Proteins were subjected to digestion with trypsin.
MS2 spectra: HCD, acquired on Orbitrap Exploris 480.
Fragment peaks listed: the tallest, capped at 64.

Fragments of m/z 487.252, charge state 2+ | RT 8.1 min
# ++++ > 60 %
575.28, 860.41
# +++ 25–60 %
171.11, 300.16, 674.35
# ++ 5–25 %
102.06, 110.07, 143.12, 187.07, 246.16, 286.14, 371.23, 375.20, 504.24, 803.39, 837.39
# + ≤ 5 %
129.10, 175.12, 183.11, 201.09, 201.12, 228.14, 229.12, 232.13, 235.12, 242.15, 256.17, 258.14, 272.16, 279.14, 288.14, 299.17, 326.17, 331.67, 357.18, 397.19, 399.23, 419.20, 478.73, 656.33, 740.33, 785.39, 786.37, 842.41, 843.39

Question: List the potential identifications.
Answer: IGEVAEEAR, 99%

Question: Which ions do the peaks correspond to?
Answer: 102.06: imm(E), 143.12: a2, 171.11: b2, 175.12: y1, 187.07: GE internal, 201.09: AE internal, 201.12: EV-CO internal, 229.12: EV internal, 246.16: y2, 272.16: a3, 279.14: y5-H2O^2, 286.14: GEV internal, 288.14: y5^2, 300.16: b3, 357.18: GEVA internal, 375.20: y3, 399.23: b4, 504.24: y4, 575.28: y5, 674.35: y6, 785.39: y7-H2O, 786.37: y7-NH3, 803.39: y7, 860.41: y8

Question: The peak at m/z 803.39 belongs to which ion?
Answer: The m/z 803.39 peak is y7, meaning the last 7 residues (EVAEEAR), charge 1+.

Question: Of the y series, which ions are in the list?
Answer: y1, y2, y3, y4, y5, y6, y7 and y8.

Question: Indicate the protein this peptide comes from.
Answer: Methyl-accepting chemotaxis protein (SAMN02745219_00167, A0A1M6AJZ8, Desulfofundulus thermosubterraneus), residues 25 to 33.

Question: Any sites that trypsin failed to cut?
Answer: The peptide contains none.